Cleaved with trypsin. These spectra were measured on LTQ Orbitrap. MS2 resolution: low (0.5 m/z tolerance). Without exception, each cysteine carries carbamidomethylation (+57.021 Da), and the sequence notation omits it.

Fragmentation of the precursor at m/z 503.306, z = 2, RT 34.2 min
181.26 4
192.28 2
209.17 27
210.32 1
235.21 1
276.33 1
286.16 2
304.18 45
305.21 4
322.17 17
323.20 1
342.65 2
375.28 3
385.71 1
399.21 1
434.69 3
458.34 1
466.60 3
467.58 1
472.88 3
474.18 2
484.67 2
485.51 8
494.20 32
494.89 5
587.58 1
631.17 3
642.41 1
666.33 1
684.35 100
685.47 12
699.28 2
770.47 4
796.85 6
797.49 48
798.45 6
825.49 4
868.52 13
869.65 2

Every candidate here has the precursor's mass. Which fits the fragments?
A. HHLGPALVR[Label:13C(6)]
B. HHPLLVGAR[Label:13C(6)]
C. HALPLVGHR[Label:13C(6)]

C, i.e. HALPLVGHR[Label:13C(6)].

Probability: 0.99
Matched peaks: 375.28 is y3, 474.18 is y4, 684.35 is y6, 797.49 is y7, 868.52 is y8, 434.69 is y8(2+), 209.17 is b2, 322.17 is b3, 825.49 is b8, 304.18 is b3-H2O, 494.20 is parent-H2O(2+), 685.47 is y6 13C, 798.45 is y7 13C, 869.65 is y8 13C